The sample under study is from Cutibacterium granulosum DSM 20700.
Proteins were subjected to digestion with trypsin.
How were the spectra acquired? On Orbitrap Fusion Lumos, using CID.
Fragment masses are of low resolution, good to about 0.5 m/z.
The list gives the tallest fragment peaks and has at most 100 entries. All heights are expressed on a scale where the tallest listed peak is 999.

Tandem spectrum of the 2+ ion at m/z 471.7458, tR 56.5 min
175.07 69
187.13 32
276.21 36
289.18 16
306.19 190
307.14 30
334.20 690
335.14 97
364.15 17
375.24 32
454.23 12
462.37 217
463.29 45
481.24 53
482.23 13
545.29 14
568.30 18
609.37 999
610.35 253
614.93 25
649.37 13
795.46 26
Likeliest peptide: FWFSVTR, probability 99%
Mods: none
Monoisotopic mass: 941.4759 Da
Precursor mass error: +1.2 ppm
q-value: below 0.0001
Organism: Cutibacterium granulosum
Order taken from the database: none
Matched peaks:
mz,ion
175.07,y1
276.21,y2
375.24,y3
462.37,y4
609.37,y5
795.46,y6
334.20,b2
481.24,b3
568.30,b4
649.37,b5-H2O
306.19,a2
482.23,b3 isotope
610.35,y5 isotope